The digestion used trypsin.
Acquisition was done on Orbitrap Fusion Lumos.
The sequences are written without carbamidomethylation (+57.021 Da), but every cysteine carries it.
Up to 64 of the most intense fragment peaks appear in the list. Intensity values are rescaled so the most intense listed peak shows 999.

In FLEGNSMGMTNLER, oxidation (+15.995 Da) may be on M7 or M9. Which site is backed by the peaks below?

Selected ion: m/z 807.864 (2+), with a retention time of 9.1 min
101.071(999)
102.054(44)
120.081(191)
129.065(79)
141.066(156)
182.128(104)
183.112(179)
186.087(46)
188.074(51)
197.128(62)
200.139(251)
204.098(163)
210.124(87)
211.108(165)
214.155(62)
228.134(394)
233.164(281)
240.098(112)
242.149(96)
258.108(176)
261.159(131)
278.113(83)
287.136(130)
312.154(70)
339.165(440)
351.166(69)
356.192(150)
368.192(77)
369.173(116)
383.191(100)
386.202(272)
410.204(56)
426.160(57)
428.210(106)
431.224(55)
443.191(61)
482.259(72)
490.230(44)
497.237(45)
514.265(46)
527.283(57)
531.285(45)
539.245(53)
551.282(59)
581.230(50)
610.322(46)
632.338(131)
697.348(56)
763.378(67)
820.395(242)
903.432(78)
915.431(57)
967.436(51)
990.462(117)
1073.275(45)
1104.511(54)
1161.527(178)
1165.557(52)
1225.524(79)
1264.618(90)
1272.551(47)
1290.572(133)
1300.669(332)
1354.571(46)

There is a fit between y(6) at 763.378 and y(7) at 820.395 and M7, and none between y(6) at 763.378 and y(7) at 820.395 and M9. The modification resides on M7; written in full, FLEGNSM(+15.99)GMTNLER.

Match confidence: near certain
Peak labels:
233.164 → a(2)
820.395 → y(7)
120.081 → F immonium
1161.527 → y(11)-CH4SO
1290.572 → y(12)-CH4SO
261.159 → b(2)
632.338 → y(5)
287.136 → y(2)-NH3
990.462 → y(9)-CH4SO
1225.524 → y(11)
903.432 → y(8)-CH4SO
763.378 → y(6)
1104.511 → y(10)-CH4SO
967.436 → y(8)
1354.571 → y(12)
514.265 → y(4)-NH3
531.285 → y(4)
102.054 → E immonium